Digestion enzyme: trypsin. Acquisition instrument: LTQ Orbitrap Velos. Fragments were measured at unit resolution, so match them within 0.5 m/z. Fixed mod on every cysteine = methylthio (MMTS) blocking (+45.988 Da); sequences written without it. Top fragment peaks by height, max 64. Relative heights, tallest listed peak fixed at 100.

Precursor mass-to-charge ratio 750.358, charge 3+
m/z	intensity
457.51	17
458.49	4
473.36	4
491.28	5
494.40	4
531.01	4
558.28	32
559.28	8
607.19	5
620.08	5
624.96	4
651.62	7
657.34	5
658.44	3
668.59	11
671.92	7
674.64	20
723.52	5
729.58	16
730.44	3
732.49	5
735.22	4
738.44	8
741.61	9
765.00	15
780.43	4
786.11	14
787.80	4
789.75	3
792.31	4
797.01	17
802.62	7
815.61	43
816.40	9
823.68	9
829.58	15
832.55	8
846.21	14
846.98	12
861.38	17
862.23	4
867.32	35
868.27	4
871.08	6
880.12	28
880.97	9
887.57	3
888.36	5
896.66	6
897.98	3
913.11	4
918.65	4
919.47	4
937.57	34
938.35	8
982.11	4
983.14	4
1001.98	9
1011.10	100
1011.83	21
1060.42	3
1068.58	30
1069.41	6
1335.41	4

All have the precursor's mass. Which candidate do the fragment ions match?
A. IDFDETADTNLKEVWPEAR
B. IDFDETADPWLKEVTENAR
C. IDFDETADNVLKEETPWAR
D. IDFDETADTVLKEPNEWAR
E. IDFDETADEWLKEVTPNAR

Select E (IDFDETADEWLKEVTPNAR). Match counts for b and y ions: 13 for A, 15 for B, 14 for C, 14 for D and 22 for E.

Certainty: probable
Explained peaks:
y5: 558.28
y6 +V: 657.34
y11^2: 671.92
y12^2 +D: 729.58
y13^2 +A: 765.00
y14^2 +T: 815.61
y15^2 +E: 880.12
y16^2 +D: 937.57
y17^2 +F: 1011.10
y17^3: 674.64
y18^2 +D: 1068.58
b4: 491.28
b7 +ETA: 792.31
b11: 1335.41
b12^2 +K: 732.49
b13^2 +E: 797.01
b14^2 +V: 846.21
b11^2 or y17-H2O^3: 668.59
y5 isotope: 559.28